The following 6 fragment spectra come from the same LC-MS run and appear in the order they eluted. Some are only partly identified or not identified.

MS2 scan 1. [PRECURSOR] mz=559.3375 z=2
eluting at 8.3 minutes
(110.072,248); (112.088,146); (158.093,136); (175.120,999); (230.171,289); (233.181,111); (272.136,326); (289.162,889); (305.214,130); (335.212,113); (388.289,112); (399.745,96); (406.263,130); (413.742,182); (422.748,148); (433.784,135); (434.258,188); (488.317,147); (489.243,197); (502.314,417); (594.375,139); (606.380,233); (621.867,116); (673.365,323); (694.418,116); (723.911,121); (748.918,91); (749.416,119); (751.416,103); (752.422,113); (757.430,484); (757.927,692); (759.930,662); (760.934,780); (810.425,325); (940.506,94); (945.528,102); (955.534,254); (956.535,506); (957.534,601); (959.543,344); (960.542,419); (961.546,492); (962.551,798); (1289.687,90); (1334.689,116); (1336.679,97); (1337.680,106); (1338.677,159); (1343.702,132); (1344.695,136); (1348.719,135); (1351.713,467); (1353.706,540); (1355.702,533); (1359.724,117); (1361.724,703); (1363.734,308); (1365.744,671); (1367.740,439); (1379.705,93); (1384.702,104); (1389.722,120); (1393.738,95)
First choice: (tmtpro)-TLSHTVR
Est. probability: 80%
Alternatives: (tmtpro)-TVTHSLR (10%)
More than one peptide fits the precursor and some of the fragments.
Peak labels for the leading candidate:
- 175.120: y(1)
- 406.263: b(1)
- 606.380: b(3)
- 422.748: b(5)(2+)
- 158.093: y(1)-NH3
- 413.742: b(5)-H2O(2+)
- 110.072: H immonium
- 112.088: R-NH3 immonium
- 305.214: tag ion

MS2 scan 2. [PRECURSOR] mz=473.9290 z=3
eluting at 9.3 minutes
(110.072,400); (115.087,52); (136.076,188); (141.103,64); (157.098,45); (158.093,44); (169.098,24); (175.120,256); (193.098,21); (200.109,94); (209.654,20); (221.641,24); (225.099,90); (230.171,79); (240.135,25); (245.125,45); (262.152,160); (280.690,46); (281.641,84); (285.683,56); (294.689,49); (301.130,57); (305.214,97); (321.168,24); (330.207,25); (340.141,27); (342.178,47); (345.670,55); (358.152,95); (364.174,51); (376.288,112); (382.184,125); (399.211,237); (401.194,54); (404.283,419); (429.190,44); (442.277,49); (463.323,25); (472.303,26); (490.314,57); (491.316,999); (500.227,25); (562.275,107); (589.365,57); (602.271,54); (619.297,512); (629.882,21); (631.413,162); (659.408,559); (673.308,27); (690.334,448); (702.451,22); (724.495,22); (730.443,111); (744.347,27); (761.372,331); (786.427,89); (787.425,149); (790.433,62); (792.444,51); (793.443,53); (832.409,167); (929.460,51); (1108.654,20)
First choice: (tmtpro)-VSPAAAGYHSR
Est. probability: 99%
Peak labels:
- 175.120: y(1)
- 262.152: y(2)
- 399.211: y(3)
- 200.109: y(3)(2+)
- 562.275: y(4)
- 281.641: y(4)(2+)
- 619.297: y(5)
- 690.334: y(6)
- 345.670: y(6)(2+)
- 761.372: y(7)
- 832.409: y(8)
- 929.460: y(9)
- 404.283: b(1)
- 491.316: b(2)
- 659.408: b(4)
- 730.443: b(5)
- 158.093: y(1)-NH3
- 245.125: y(2)-NH3
- 382.184: y(3)-NH3
- 602.271: y(5)-NH3
- 673.308: y(6)-NH3
- 744.347: y(7)-NH3
- 376.288: a(1)
- 463.323: a(2)
- 631.413: a(4)
- 702.451: a(5)
- 141.103: internal PA-CO
- 169.098: internal PA
- 225.099: internal HS
- 240.135: internal PAA
- 301.130: internal YH
- 358.152: internal GYH
- 429.190: internal AGYH
- 110.072: H immonium
- 136.076: Y immonium
- 305.214: tag ion

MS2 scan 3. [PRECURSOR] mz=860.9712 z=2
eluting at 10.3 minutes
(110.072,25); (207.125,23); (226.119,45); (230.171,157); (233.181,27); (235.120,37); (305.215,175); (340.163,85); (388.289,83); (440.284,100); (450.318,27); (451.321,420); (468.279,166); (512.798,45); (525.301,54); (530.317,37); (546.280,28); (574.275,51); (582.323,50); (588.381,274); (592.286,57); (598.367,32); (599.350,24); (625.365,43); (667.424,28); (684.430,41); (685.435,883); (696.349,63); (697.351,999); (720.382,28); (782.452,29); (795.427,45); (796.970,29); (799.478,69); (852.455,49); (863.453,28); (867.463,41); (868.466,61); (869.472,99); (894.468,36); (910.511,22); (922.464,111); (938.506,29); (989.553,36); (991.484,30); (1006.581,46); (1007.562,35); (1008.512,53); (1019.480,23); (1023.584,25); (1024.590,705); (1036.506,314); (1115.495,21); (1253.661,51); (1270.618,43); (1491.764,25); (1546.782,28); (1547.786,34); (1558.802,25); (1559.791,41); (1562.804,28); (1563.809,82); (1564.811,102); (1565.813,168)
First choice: (tmtpro)-YGGDPQNPHK(tmtpro)
Est. probability: 99%
Peak labels:
- 451.321: y(1)
- 588.381: y(2)
- 685.435: y(3)
- 799.478: y(4)
- 1024.590: y(6)
- 512.798: y(6)(2+)
- 1253.661: y(9)
- 468.279: b(1)
- 525.301: b(2)
- 582.323: b(3)
- 697.351: b(4)
- 922.464: b(6)
- 1036.506: b(7)
- 1270.618: b(9)
- 667.424: y(3)-H2O
- 782.452: y(4)-NH3
- 910.511: y(5)-NH3
- 1007.562: y(6)-NH3
- 1019.480: b(7)-NH3
- 440.284: a(1)
- 894.468: a(6)
- 1008.512: a(7)
- 852.455: precursor-NH3(2+)
- 207.125: internal PH-CO
- 226.119: internal PQ
- 235.120: internal PH
- 340.163: internal PQN
- 574.275: internal PQNPH
- 110.072: H immonium
- 305.215: tag ion

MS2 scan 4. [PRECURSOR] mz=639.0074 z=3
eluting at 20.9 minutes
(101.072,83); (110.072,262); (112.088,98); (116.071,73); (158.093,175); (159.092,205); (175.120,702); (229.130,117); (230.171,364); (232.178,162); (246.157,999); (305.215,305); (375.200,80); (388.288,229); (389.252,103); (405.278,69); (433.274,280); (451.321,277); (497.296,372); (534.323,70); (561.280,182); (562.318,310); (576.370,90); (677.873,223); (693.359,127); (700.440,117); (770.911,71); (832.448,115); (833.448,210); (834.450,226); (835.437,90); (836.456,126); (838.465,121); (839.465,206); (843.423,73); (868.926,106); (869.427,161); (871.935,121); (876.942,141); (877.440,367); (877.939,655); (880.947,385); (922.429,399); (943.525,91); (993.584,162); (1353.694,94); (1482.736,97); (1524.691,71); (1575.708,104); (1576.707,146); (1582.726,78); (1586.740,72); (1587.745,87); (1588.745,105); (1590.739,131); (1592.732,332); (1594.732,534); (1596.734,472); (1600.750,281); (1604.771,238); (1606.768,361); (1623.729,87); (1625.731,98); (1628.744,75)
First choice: (tmtpro)-QEMNDK(tmtpro)WEAR
Est. probability: 99%
Peak labels:
- 175.120: y(1)
- 246.157: y(2)
- 375.200: y(3)
- 561.280: y(4)
- 993.584: y(5)
- 497.296: y(5)(2+)
- 1353.694: y(8)
- 1482.736: y(9)
- 433.274: b(1)
- 562.318: b(2)
- 693.359: b(3)
- 922.429: b(5)
- 677.873: b(6)(2+)
- 770.911: b(7)(2+)
- 835.437: b(8)(2+)
- 158.093: y(1)-NH3
- 229.130: y(2)-NH3
- 405.278: a(1)
- 534.323: a(2)
- 101.072: Q immonium
- 112.088: R-NH3 immonium
- 159.092: W immonium
- 305.215: tag ion

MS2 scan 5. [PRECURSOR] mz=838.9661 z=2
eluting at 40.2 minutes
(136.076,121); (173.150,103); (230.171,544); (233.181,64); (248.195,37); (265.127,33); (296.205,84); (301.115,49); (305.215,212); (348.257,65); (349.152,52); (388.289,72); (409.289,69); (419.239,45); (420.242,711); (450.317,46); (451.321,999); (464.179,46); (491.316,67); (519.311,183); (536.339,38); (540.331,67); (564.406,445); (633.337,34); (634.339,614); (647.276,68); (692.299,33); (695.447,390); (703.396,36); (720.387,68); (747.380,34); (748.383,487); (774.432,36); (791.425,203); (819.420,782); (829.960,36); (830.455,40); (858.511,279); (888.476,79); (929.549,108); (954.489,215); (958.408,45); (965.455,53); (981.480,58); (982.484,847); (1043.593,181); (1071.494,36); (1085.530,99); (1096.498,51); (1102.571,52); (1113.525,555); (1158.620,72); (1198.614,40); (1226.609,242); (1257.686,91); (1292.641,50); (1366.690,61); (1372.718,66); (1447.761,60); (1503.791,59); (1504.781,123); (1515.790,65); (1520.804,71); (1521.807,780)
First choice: (tmtpro)-DVDNAYMIK(tmtpro)
Est. probability: 99%
Peak labels:
- 451.321: y(1)
- 564.406: y(2)
- 695.447: y(3)
- 858.511: y(4)
- 929.549: y(5)
- 1043.593: y(6)
- 1158.620: y(7)
- 1257.686: y(8)
- 420.242: b(1)
- 519.311: b(2)
- 634.339: b(3)
- 748.383: b(4)
- 819.420: b(5)
- 982.484: b(6)
- 1113.525: b(7)
- 1226.609: b(8)
- 965.455: b(6)-NH3
- 1096.498: b(7)-NH3
- 491.316: a(2)
- 720.387: a(4)
- 791.425: a(5)
- 954.489: a(6)
- 1085.530: a(7)
- 1198.614: a(8)
- 829.960: precursor-H2O(2+)
- 830.455: precursor-NH3(2+)
- 301.115: internal DNA
- 349.152: internal NAY
- 464.179: internal DNAY
- 136.076: Y immonium
- 305.215: tag ion

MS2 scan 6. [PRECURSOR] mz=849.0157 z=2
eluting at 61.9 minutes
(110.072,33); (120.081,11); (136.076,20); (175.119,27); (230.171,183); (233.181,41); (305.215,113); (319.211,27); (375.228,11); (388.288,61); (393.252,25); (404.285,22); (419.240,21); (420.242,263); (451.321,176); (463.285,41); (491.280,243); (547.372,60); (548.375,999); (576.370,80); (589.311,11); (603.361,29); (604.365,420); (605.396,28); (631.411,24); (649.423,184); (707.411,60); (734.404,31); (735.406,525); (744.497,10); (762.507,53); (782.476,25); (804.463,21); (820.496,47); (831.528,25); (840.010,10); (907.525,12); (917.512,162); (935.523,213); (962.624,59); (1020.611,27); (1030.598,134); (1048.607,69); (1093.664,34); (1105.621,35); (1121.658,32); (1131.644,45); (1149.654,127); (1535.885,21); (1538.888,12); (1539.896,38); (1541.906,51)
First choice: (tmtpro)-DALMISLTPK(tmtpro)
Est. probability: 99%
Peak labels:
- 451.321: y(1)
- 548.375: y(2)
- 649.423: y(3)
- 762.507: y(4)
- 962.624: y(6)
- 1093.664: y(7)
- 420.242: b(1)
- 491.280: b(2)
- 604.365: b(3)
- 735.406: b(4)
- 935.523: b(6)
- 1048.607: b(7)
- 1149.654: b(8)
- 631.411: y(3)-H2O
- 744.497: y(4)-H2O
- 831.528: y(5)-H2O
- 917.512: b(6)-H2O
- 1030.598: b(7)-H2O
- 1131.644: b(8)-H2O
- 463.285: a(2)
- 576.370: a(3)
- 707.411: a(4)
- 907.525: a(6)
- 1020.611: a(7)
- 1121.658: a(8)
- 840.010: precursor-H2O(2+)
- 305.215: tag ion

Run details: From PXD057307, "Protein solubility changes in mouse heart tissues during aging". The sample derives from Mus musculus. The study examines how protein solubility changes in mouse heart tissue with aging, profiling soluble and insoluble protein fractions. Samples from different ages were labeled with 18-plex TMT, pooled and fractionated, so each run holds all conditions. Sample details: material: heart tissue; fraction: 31. Digest: trypsin. Spectra were recorded on Q Exactive HF using HCD fragmentation.